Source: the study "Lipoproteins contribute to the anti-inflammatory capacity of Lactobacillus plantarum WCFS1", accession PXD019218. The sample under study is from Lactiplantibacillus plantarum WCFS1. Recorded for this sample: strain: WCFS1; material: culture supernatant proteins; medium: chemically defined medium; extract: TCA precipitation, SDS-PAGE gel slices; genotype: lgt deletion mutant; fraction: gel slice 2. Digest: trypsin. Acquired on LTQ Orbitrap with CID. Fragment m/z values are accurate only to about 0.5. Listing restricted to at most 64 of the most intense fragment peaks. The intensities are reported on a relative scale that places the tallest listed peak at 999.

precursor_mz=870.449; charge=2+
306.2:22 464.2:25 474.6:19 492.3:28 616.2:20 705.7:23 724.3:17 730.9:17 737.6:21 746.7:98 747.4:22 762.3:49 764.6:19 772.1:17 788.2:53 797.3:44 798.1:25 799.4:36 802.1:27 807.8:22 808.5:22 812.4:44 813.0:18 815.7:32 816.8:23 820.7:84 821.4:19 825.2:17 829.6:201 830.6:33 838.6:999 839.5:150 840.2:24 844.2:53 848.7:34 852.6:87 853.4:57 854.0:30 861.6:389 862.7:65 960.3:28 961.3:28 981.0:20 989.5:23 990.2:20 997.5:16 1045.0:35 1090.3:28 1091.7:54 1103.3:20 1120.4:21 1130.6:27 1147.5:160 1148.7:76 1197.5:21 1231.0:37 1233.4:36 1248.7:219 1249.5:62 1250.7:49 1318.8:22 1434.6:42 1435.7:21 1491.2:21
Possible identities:
1. M[Oxidation]TGWTGTNLSWTLKK (99%)
Modifications: oxidation on M1; Chemical formula: C78H122N20O23S; Theoretical neutral mass: 1738.8712 Da; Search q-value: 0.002; From protein: Oligopeptide ABC transporter, substrate binding protein (oppA, F9UN51); Location: 214-228; Measured neutral mass: 1738.883 Da
Peak identities: b3 = 306.2, a4 = 464.2, b4 = 492.3, y13^2 = 746.7, y6 = 762.3, parent-H2O^2 = 861.6, b9-H2O = 960.3, y8 = 989.5, y10-NH3 = 1130.6, y10 = 1147.5, y10 13C = 1148.7, b11-H2O = 1233.4, y11 = 1248.7, y12 = 1434.6, y12 13C = 1435.7